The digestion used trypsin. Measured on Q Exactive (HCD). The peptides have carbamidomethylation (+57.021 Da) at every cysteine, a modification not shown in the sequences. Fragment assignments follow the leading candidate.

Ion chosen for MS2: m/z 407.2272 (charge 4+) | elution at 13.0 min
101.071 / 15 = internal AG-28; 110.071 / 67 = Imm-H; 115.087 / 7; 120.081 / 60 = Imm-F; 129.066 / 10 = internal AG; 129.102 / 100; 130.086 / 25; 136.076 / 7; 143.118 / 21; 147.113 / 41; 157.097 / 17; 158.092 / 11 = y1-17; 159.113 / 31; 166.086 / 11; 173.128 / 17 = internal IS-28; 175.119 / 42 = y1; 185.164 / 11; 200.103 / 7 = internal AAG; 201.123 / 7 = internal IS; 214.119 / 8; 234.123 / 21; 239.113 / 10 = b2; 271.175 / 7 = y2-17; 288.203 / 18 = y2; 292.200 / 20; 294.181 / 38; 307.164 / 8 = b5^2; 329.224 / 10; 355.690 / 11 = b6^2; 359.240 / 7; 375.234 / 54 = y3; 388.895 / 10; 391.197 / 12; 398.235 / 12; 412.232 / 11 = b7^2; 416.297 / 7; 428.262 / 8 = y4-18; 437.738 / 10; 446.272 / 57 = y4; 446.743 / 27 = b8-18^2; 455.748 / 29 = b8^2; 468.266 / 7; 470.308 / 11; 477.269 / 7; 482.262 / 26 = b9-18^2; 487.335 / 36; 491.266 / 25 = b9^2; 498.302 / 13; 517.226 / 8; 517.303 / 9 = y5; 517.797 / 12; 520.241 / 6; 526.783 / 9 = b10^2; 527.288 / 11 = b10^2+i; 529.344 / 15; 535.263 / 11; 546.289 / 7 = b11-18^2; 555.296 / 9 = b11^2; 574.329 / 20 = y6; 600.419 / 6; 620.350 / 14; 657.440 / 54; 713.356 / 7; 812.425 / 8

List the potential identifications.
HTARFPISAAGAASLR
Posterior probability: 0.99
Other candidates: none